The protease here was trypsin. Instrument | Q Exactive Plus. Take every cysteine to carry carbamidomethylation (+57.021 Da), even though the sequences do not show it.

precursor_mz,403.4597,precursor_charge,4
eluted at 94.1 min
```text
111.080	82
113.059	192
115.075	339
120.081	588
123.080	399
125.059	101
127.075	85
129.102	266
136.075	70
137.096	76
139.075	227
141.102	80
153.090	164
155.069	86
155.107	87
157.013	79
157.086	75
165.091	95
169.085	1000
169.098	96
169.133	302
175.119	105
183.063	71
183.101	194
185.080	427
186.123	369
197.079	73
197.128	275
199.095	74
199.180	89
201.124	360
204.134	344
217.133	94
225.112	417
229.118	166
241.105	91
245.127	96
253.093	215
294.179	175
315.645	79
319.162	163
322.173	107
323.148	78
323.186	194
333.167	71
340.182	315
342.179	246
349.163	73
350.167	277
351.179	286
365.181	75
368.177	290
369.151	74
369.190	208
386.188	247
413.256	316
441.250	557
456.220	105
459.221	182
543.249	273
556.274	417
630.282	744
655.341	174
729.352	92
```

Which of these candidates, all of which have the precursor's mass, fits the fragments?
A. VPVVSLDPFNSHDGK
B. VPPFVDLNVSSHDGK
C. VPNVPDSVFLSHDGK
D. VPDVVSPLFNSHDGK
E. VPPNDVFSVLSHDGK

VPPFVDLNVSSHDGK, listed as B.

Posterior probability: 99%
Fragment assignments: {"204.134": "y2+", "319.162": "y3+", "456.220": "y4+", "543.249": "y5+", "630.282": "y6+", "315.645": "y6++", "729.352": "y7+", "365.181": "y7++", "197.128": "b2+", "294.179": "b3+", "441.250": "b4+", "655.341": "b6+", "129.102": "y1-H2O+", "186.123": "y2-H2O+", "169.133": "a2+", "413.256": "a4+", "342.179": "PPF internal", "459.221": "PFVD internal", "556.274": "PPFVD internal", "120.081": "imm. F"}